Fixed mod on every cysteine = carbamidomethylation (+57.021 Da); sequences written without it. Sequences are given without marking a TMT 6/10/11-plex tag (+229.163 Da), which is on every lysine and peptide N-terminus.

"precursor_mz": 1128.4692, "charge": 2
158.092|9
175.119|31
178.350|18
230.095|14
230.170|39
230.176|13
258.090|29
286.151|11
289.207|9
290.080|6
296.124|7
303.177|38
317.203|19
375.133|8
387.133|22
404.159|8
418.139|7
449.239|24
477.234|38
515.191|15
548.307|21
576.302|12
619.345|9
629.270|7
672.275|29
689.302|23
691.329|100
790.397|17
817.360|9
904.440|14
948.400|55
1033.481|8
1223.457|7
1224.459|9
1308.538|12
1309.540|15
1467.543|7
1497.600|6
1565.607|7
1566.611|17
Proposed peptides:
1) SCVDVNECDMGAPCEQR (99%)
Modified residues: only the fixed ones
Backbone bonds with an ion: 12 of 16
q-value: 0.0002
Interpreted peaks: 691.329 -> b4, 948.400 -> y8, 230.170 -> cleaved tag, 303.177 -> y2, 477.234 -> b2, 175.119 -> y1, 258.090 -> int. PC, 672.275 -> y5-NH3, 449.239 -> a2, 689.302 -> y5, 387.133 -> int. PCE, 548.307 -> a3, 317.203 -> b1, 790.397 -> b5, 515.191 -> int. PCEQ, 1309.540 -> b9 isotope, 904.440 -> b6, 230.095 -> int. PC-CO, 576.302 -> b3, 1308.538 -> b9, 286.151 -> y2-NH3, 158.092 -> y1-NH3, 289.207 -> a1, 817.360 -> y7, 1224.459 -> y10 isotope, 375.133 -> int. CVD, 1033.481 -> b7, 1565.607 -> y13, 1223.457 -> y10, 418.139 -> int. CEQ, 290.080 -> int. EC

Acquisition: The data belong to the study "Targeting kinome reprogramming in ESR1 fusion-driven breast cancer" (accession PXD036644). The study covers Homo sapiens and Mus musculus. Sample details: material: patient-derived xenograft tumor; clinical group: ER-positive breast cancer; fraction: 05. The protease here was trypsin. MS2 spectra: HCD, acquired on LTQ Orbitrap.